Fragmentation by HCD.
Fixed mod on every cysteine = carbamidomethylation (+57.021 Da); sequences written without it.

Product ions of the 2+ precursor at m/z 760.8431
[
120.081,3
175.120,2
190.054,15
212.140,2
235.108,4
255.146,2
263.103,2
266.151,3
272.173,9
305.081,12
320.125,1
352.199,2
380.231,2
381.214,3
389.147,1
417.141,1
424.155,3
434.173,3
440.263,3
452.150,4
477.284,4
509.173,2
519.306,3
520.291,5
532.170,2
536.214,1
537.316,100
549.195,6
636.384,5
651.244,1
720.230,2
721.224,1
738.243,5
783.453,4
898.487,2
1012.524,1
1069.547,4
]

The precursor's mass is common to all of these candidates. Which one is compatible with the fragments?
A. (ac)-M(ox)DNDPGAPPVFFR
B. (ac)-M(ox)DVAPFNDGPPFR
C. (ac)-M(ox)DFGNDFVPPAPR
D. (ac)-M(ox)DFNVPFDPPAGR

Select C ((ac)-M(ox)DFGNDFVPPAPR). Compare the matched b and y ions: 3 for A, 3 for B, 14 for C and 5 for D.

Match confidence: 0.90
Explained peaks:
120.081	immonium F
175.120	y1
190.054	b1
235.108	int. DF-28
255.146	y2-17
263.103	int. DF
266.151	int. PPA
272.173	y2
305.081	b2
320.125	int. DFG
424.155	a3
440.263	y4
452.150	b3
509.173	b4
520.291	y5-17
537.316	y5
636.384	y6
720.230	b6-18
738.243	b6
783.453	y7
898.487	y8
1012.524	y9
1069.547	y10